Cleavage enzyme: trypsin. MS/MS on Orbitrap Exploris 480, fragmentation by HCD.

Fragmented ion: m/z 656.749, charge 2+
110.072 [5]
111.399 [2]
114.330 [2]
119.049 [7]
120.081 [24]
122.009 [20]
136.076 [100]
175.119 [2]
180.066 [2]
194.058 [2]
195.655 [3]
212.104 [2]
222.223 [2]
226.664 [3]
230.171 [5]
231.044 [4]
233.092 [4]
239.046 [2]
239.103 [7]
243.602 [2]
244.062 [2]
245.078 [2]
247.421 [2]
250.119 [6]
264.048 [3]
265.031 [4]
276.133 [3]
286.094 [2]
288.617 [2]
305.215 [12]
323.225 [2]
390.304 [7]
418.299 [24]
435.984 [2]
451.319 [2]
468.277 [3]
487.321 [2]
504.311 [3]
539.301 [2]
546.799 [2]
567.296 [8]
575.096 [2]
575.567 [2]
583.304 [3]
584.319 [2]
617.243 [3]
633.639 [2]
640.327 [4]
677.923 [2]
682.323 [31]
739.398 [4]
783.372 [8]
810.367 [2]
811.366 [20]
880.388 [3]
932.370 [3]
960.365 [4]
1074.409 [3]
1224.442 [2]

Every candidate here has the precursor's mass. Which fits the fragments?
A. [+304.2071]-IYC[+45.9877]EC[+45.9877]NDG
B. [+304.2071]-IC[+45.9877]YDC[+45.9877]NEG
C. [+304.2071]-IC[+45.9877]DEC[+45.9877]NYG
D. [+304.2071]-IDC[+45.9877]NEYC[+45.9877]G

C fits best. Looking at matched b and y ions, we get 1 for A, 2 for B, 7 for C and 2 for D.

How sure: 0.98
Peak labels: {"239.103": "y2+", "418.299": "b1+", "567.296": "b2+", "682.323": "b3+", "811.366": "b4+", "960.365": "b5+", "1074.409": "b6+", "390.304": "a1+", "539.301": "a2+", "783.372": "a4+", "932.370": "a5+", "245.078": "DE internal", "264.048": "C[+45.9877]N internal", "265.031": "C[+45.9877]D internal", "136.076": "imm. Y", "305.215": "intact tag"}